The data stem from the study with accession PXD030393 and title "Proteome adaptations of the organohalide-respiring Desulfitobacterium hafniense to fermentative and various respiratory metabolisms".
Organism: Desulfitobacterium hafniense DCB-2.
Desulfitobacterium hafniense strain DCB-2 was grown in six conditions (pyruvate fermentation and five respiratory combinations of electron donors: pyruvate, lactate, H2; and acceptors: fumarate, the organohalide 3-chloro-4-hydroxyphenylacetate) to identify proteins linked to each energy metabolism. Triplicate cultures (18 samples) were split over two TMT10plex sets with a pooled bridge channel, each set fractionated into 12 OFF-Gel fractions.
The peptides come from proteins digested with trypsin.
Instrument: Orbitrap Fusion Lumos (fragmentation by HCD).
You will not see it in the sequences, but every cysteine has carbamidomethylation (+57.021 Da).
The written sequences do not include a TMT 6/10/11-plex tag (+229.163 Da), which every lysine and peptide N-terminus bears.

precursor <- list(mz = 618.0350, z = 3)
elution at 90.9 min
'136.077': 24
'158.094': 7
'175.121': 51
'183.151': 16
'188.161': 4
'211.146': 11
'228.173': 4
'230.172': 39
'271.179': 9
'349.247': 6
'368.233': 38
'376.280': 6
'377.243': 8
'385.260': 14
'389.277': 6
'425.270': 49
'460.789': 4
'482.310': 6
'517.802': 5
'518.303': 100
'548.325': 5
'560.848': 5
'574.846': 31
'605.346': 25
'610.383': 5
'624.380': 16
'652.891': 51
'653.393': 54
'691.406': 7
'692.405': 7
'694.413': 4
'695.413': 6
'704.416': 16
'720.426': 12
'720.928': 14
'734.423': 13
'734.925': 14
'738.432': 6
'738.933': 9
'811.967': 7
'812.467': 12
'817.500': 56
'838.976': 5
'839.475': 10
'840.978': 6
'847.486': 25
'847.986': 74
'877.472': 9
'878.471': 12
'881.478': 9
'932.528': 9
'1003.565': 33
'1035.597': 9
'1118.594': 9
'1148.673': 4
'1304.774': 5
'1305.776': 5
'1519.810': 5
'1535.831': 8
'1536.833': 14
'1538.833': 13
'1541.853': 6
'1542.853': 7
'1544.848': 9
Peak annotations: y1 = 175.121, y3 = 385.260, y4 = 548.325, y5 = 605.346, y6 = 704.416, y7 = 817.500, y8 = 932.528, y9 = 1003.565, y10 = 1118.594, y11²⁺ = 738.432, b1 = 377.243, b3²⁺ = 425.270, b4²⁺ = 460.789, b5 = 1035.597, b5²⁺ = 518.303, b6 = 1148.673, b6²⁺ = 574.846, b7²⁺ = 624.380, b8 = 1304.774, b8²⁺ = 652.891, b9²⁺ = 734.423, y1-NH3 = 158.094, y2-NH3 = 271.179, y3-NH3 = 368.233, a1 = 349.247, internal PL-CO = 183.151, internal PL = 211.146, Y immonium = 136.077, intact tag = 230.172, b8²⁺ isotope = 653.393, b9²⁺ isotope = 734.925, y11²⁺ isotope = 738.933, b8 isotope = 1305.776
Suggested sequence: FKDADLVGYPLR
Estimated probability: 99%
Modified residues: only the fixed ones | Mass error: +9.3 ppm | Share of listed intensity explained: 70% | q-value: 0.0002 | Source protein: Proline--tRNA ligase (proS, B8FR28) | Protein positions: 518-529 | Protein's organism: Desulfitobacterium hafniense | Observed mass: 1851.083 Da